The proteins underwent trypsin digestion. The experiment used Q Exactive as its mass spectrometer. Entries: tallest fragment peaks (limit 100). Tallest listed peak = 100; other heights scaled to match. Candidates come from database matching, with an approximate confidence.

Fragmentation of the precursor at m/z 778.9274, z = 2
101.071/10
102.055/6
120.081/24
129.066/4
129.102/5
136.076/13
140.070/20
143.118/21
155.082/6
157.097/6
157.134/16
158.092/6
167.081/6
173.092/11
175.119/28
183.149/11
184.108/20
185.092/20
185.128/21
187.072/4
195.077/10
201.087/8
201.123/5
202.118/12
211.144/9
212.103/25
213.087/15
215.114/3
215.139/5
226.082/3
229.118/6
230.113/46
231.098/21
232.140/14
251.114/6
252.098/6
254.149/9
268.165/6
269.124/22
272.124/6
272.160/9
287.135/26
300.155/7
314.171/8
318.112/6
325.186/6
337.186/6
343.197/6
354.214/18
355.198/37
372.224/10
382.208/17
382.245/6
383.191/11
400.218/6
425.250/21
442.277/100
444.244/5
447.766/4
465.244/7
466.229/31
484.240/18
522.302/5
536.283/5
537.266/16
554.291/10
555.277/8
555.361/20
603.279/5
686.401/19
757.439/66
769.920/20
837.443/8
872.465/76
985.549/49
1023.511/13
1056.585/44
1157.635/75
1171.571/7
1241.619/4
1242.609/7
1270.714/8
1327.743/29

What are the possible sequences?
* QTGITAIDAMIPIGR (very high)

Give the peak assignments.
101.071: a1; 155.082: int TA-H2O; 157.134: int AI-CO; 158.092: y1-NH3; 173.092: int TA; 175.119: y1; 183.149: int IP-CO; 185.128: int AI; 187.072: int DA; 201.123: int ID-CO; 202.118: a2; 211.144: int IP; 212.103: b2-H2O; 213.087: b2-NH3; 215.114: y2-NH3; 215.139: int IT; 229.118: int ID; 230.113: b2; 232.140: y2; 254.149: int TGI-H2O; 268.165: int PIG; 269.124: b3-H2O; 272.160: int TGI; 287.135: b3; 300.155: int AID; 318.112: int DAM; 343.197: int GITA; 372.224: a4; 382.208: b4-H2O; 383.191: b4-NH3; 400.218: b4; 425.250: y4-NH3; 442.277: y4; 484.240: b5-NH3; 554.291: b6-H2O; 555.277: b6-NH3; 555.361: y5; 686.401: y6; 757.439: y7; 769.920: parent-H2O²⁺; 872.465: y8; 985.549: y9; 1056.585: y10; 1157.635: y11; 1270.714: y12; 1327.743: y13

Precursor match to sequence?
Computed m/z 778.9269, giving +0.7 ppm error.